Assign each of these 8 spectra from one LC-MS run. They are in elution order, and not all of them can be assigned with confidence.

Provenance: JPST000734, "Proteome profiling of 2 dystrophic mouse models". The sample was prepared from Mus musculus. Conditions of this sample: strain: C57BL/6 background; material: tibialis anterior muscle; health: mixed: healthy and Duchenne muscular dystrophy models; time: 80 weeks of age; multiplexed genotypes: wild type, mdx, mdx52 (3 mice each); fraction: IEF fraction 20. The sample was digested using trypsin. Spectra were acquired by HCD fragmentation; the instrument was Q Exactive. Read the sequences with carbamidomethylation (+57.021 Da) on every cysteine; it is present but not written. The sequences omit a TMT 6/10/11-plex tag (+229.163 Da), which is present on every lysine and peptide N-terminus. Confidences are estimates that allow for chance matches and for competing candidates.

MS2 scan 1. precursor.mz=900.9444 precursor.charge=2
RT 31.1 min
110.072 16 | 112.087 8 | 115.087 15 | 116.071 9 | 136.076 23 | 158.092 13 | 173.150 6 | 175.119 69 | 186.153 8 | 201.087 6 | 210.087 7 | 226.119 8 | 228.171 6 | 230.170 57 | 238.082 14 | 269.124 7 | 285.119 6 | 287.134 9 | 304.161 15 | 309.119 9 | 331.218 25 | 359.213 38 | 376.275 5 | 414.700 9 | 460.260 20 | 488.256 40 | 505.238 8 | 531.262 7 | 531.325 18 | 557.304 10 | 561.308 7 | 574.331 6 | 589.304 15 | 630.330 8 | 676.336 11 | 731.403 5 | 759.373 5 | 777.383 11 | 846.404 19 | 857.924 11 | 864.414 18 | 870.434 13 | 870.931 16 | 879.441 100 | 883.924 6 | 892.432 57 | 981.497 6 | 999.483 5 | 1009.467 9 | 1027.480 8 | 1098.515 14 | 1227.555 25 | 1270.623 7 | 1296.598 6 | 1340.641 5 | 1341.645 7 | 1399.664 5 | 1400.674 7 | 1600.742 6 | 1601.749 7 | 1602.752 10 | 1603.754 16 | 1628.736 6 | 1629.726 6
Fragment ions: [(175.119, "y1+ +R"), (304.161, "y2+ +E"), (460.260, "y3+ +R"), (359.213, "b1+ +E"), (488.256, "b2+ +E"), (589.304, "b3+ +T"), (676.336, "b4+ +S"), (777.383, "b5+ +T"), (864.414, "b6+ +S"), (1027.480, "b7+ +Y"), (1098.515, "b8+ +A"), (1227.555, "b9+ +E"), (1340.641, "b10+ +L"), (158.092, "y1-NH3+"), (287.134, "y2-NH3+"), (759.373, "b5-H2O+"), (846.404, "b6-H2O+"), (1009.467, "b7-H2O+"), (331.218, "a1+"), (561.308, "a3+"), (999.483, "a7+"), (201.087, "int AE"), (112.087, "immonium R-NH3"), (136.076, "immonium Y"), (230.170, "intact tag"), (1341.645, "b10+ isotope")]
Proposed peptide: EETSTSYAELRER at M+1
Probability correct: 0.90
Share of listed intensity explained: 51% | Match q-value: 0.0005 | Measured neutral mass: 1799.874 Da (M+1 peak)

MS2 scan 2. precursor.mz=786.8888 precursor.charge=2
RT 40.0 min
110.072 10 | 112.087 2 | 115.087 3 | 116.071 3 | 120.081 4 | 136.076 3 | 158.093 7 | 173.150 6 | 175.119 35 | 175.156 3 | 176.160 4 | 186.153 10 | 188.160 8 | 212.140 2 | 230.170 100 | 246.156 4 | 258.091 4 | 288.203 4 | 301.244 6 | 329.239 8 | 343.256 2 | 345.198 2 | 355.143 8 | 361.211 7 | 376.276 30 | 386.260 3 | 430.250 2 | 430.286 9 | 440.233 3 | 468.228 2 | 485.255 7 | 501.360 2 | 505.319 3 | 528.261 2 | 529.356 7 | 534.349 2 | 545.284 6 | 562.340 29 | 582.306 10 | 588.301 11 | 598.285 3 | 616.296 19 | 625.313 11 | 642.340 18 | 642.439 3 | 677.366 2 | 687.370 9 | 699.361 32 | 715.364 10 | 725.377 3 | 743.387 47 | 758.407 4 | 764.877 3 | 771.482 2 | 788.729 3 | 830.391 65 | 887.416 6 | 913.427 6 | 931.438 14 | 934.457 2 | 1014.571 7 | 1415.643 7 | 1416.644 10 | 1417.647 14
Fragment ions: [(175.119, "y1+ +R"), (288.203, "y2+ +L"), (545.284, "y4+ +PC"), (642.340, "y5+ +P"), (743.387, "y6+ +T"), (361.211, "b1+ +M"), (616.296, "b4+ +D[Dehydrated]GT"), (715.364, "b5+ +V"), (830.391, "b6+ +D"), (931.438, "b7+ +T"), (158.093, "y1-NH3+"), (528.261, "y4-NH3+"), (625.313, "y5-NH3+"), (725.377, "y6-H2O+"), (598.285, "b4-H2O+"), (913.427, "b7-H2O+"), (588.301, "a4+"), (687.370, "a5+"), (355.143, "int PPC"), (468.228, "int PPCL"), (112.087, "immonium R-NH3"), (230.170, "intact tag")]
Proposed peptide: MD[Dehydrated]GTVDTPPCLR
Probability correct: 0.75
Lower-ranked matches: MDGT[Dehydrated]VDTPPCLR (0.10)
These differ only in where the modification sits.
Measured neutral mass: 1571.763 Da

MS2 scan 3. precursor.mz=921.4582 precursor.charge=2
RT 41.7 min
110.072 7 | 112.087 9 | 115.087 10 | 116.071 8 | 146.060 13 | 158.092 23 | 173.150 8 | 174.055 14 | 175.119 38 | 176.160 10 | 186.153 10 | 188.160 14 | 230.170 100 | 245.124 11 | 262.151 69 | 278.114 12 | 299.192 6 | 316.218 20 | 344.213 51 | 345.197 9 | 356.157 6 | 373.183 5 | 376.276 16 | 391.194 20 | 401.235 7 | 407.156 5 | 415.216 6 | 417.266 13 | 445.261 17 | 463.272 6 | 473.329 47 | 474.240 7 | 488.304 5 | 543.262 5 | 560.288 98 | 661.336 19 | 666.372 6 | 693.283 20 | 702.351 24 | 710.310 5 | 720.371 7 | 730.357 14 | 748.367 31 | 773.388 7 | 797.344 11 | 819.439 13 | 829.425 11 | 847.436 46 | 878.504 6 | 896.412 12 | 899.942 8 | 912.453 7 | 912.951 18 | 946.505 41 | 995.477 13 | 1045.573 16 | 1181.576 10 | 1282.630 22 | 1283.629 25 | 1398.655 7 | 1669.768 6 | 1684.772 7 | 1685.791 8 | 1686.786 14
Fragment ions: [(175.119, "y1+ +R"), (262.151, "y2+ +S"), (391.194, "y3+ +E"), (710.310, "y5+ +W[Trp->Kynurenin]E"), (797.344, "y6+ +S"), (896.412, "y7+ +V"), (995.477, "y8+ +V"), (1181.576, "y10+ +SV"), (1282.630, "y11+ +T"), (344.213, "b1+ +N"), (445.261, "b2+ +T"), (560.288, "b3+ +D"), (661.336, "b4+ +T"), (748.367, "b5+ +S"), (847.436, "b6+ +V"), (946.505, "b7+ +V"), (1045.573, "b8+ +V"), (158.092, "y1-NH3+"), (245.124, "y2-NH3+"), (373.183, "y3-H2O+"), (693.283, "y5-NH3+"), (543.262, "b3-NH3+"), (730.357, "b5-H2O+"), (829.425, "b6-H2O+"), (316.218, "a1+"), (417.266, "a2+"), (720.371, "a5+"), (819.439, "a6+"), (912.453, "prec-H2O++"), (912.951, "prec-NH3++"), (278.114, "int SW[Trp->Kynurenin]"), (407.156, "int SW[Trp->Kynurenin]E"), (112.087, "immonium R-NH3"), (230.170, "intact tag"), (1283.629, "y11+ isotope")]
Proposed peptide: NTDTSVVVSW[Trp->Kynurenin]EESR
Probability correct: 0.90
Precursor mass error: +0.7 ppm | Share of listed intensity explained: 74% | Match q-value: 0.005 | Measured neutral mass: 1840.902 Da

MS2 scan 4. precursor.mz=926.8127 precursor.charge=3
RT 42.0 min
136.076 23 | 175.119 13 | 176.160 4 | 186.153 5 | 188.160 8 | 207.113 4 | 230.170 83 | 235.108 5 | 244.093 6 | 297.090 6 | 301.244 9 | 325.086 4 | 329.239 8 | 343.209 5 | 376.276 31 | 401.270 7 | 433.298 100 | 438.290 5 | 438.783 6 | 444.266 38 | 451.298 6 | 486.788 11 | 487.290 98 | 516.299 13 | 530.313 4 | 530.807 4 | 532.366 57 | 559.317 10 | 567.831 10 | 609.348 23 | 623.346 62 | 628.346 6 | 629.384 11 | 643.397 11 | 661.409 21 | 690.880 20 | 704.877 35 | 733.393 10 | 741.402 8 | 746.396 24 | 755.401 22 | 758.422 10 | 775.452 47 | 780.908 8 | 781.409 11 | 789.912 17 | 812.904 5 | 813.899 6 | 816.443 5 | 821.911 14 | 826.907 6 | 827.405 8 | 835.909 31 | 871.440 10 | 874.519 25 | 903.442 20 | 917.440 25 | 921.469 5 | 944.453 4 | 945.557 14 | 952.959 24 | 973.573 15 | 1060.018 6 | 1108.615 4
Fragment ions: -
Proposed peptide: no confident match
Measured neutral mass: 2777.416 Da

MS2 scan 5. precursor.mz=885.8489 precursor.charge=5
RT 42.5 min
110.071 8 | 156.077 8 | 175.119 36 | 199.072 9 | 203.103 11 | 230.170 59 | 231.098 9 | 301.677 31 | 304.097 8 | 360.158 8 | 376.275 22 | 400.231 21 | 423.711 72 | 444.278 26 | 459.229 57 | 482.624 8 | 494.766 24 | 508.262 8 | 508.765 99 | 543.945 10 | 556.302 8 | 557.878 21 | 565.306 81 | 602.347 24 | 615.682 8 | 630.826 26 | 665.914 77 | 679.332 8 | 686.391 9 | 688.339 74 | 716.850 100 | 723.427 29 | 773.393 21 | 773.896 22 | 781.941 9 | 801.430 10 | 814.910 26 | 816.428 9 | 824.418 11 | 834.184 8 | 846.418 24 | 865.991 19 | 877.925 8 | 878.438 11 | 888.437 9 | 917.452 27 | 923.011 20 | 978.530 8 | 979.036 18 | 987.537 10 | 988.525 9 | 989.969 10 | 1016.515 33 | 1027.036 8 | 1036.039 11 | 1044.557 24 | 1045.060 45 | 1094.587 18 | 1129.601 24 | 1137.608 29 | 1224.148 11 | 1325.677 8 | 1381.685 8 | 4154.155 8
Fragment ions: [(175.119, "y1+ +R"), (400.231, "y3+ +PQ"), (557.878, "y5++ +KK"), (665.914, "y7++ +SE"), (444.278, "y7+++"), (723.427, "y8++ +D"), (482.624, "y8+++"), (865.991, "y11++ +GLD"), (923.011, "y12++ +N"), (615.682, "y12+++"), (987.537, "y13++ +E"), (1044.557, "y14++ +N"), (1137.608, "y16++ +SV"), (602.347, "b3+ +RTD"), (301.677, "b3++"), (846.418, "b5+ +ED"), (423.711, "b5++"), (917.452, "b6+ +A"), (459.229, "b6++"), (1016.515, "b7+ +V"), (508.765, "b7++"), (1129.601, "b8+ +L"), (565.306, "b8++"), (630.826, "b9++ +M"), (688.339, "b10++ +D"), (716.850, "b11++ +G"), (773.393, "b12++ +L"), (888.437, "b14++ +TE"), (978.530, "y13-H2O++"), (1036.039, "y14-NH3++"), (556.302, "b8-H2O++"), (679.332, "b10-H2O++"), (814.910, "b13-H2O++"), (988.525, "a7+"), (203.103, "int TE-CO"), (231.098, "int TE"), (304.097, "int MDG"), (360.158, "int LMD"), (230.170, "intact tag"), (773.896, "b12++ isotope"), (979.036, "y13-H2O++ isotope"), (1045.060, "y14++ isotope")]
Proposed peptide: RTDEDAVLMDGLTESDTASVNENGLDDSEKKPQR at M+2
Probability correct: 0.75
Lower-ranked matches: RTDEDAVLMDGLTESDTASVN[Deamidated]ENGLDDSEKKPQR at M+1 (0.20)
The extra dalton could be deamidation or an isotope peak.
Measured neutral mass: 4424.208 Da (M+2 peak)

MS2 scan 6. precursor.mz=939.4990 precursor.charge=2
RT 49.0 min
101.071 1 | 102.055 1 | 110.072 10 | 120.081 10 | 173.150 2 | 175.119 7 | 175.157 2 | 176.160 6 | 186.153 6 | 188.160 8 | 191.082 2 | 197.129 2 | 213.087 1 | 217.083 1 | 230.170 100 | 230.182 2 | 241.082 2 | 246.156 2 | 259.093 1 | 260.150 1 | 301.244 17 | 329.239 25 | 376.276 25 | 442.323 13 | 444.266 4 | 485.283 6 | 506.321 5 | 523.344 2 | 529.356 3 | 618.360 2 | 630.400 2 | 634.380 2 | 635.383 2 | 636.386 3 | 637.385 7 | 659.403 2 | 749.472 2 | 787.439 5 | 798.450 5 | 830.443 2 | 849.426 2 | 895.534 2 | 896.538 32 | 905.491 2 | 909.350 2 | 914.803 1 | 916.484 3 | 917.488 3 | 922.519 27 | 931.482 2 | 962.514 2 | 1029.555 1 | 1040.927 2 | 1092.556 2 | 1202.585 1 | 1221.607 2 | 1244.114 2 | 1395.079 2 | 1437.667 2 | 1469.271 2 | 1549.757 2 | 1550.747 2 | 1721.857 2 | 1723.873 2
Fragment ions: [(376.276, "y1+ +K"), (523.344, "y2+ +F"), (637.385, "y3+ +N"), (849.426, "y5+ +D[Dehydrated]D"), (962.514, "y6+ +I"), (1549.757, "y11+"), (329.239, "b1+ +V"), (442.323, "b2+ +L"), (529.356, "b3+ +S"), (787.439, "b5+ +EE"), (916.484, "b6+ +E"), (506.321, "y2-NH3+"), (1202.585, "y8-H2O+"), (301.244, "a1+"), (102.055, "immonium E"), (120.081, "immonium F"), (230.170, "intact tag"), (917.488, "b6+ isotope"), (1550.747, "y11+ isotope")]
Proposed peptide: VLSEEEID[Dehydrated]DNFK
Probability correct: 0.45
Lower-ranked matches: VLSEEEIDD[Dehydrated]NFK (0.45)
These differ only in where the modification sits.
Measured neutral mass: 1876.983 Da

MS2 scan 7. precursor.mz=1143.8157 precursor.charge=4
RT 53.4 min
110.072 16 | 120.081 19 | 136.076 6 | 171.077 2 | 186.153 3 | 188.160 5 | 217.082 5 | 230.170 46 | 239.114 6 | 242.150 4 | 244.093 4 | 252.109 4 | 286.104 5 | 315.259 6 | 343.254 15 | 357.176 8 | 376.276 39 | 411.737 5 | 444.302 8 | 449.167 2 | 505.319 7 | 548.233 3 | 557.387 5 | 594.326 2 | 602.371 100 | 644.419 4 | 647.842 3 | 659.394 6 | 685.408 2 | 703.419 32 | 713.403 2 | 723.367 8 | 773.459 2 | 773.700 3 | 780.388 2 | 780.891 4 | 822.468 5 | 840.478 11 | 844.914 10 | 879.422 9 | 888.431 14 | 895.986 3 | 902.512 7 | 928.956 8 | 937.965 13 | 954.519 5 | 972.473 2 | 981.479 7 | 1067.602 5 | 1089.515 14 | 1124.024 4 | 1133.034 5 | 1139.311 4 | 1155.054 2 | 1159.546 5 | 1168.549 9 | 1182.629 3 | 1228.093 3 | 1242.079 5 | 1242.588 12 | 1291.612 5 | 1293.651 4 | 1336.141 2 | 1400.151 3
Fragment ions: [(376.276, "y1+ +K"), (505.319, "y2+ +E"), (602.371, "y3+ +P"), (703.419, "y4+ +T"), (840.478, "y5+ +H"), (954.519, "y6+ +N"), (1067.602, "y7+ +L"), (1182.629, "y8+ +D"), (343.254, "b1+ +I"), (444.302, "b2+ +T"), (557.387, "b3+ +L"), (644.419, "b4+ +S"), (773.459, "b5+ +E"), (902.512, "b6+ +E"), (594.326, "b8++ +ER"), (723.367, "b10++ +EE"), (780.388, "b11++ +N"), (844.914, "b12++ +E"), (888.431, "b13++ +S"), (937.965, "b14++ +V"), (981.479, "b15++ +S"), (1089.515, "b17++ +TD"), (1133.034, "b18++ +S"), (1168.549, "b19++ +A"), (1242.079, "b20++ +F"), (1291.612, "b21++ +V"), (685.408, "y4-H2O+"), (822.468, "y5-H2O+"), (411.737, "y5-H2O++"), (1293.651, "y9-NH3+"), (879.422, "b13-H2O++"), (928.956, "b14-H2O++"), (972.473, "b15-H2O++"), (1124.024, "b18-H2O++"), (1159.546, "b19-H2O++"), (315.259, "a1+"), (217.082, "int SE"), (239.114, "int HT"), (242.150, "int LQ"), (244.093, "int EN"), (252.109, "int NH"), (357.176, "int LQD"), (110.072, "immonium H"), (120.081, "immonium F"), (136.076, "immonium Y"), (230.170, "intact tag"), (780.891, "b11++ isotope"), (1242.588, "b20++ isotope")]
Proposed peptide: ITLSEEEREENESVSTDSAFVSEYSVLQDLNHTPEK at M+2
Probability correct: 0.95
Share of listed intensity explained: 91% | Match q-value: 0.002 | Measured neutral mass: 4571.234 Da (M+2 peak)

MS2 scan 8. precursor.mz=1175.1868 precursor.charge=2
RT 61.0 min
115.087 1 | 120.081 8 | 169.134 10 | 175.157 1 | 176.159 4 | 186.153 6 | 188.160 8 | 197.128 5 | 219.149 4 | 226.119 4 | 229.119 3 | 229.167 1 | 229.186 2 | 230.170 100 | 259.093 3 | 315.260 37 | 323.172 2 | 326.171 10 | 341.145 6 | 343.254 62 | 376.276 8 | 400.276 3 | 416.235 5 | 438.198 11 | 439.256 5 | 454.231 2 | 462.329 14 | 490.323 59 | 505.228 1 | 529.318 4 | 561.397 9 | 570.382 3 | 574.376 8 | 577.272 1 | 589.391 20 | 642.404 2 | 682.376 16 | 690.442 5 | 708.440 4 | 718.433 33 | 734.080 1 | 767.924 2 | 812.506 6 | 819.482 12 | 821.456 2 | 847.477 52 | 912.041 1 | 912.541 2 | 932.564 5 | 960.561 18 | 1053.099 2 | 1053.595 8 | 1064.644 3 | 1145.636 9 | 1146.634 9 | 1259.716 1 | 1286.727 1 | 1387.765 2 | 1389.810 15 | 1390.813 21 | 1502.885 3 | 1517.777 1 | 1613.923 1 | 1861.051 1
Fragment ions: [(682.376, "y6+"), (1064.644, "y9+ +IIR"), (1389.810, "y12+ +PVE"), (1502.885, "y13+ +I"), (343.254, "b1+ +L"), (490.323, "b2+ +F"), (589.391, "b3+ +V"), (718.433, "b4+ +E"), (847.477, "b5+ +E"), (960.561, "b6+ +I"), (1053.099, "b16++"), (821.456, "y7-NH3+"), (1613.923, "y14-H2O+"), (315.260, "a1+"), (462.329, "a2+"), (561.397, "a3+"), (690.442, "a4+"), (819.482, "a5+"), (932.564, "a6+"), (169.134, "int PV-CO"), (197.128, "int PV"), (226.119, "int PQ"), (229.119, "int VE"), (259.093, "int EE"), (323.172, "int PPQ"), (326.171, "int PVE"), (341.145, "int PQD"), (438.198, "int PPQD"), (439.256, "int EIPV"), (454.231, "int PQDI"), (505.228, "int FVEE"), (708.440, "int PVEIIR"), (120.081, "immonium F"), (230.170, "intact tag"), (1390.813, "y12+ isotope")]
Proposed peptide: LFVEEIPVEIIRPPQDIL
Probability correct: 0.99
Precursor mass error: +1.4 ppm | Share of listed intensity explained: 84% | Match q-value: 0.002 | Measured neutral mass: 2348.359 Da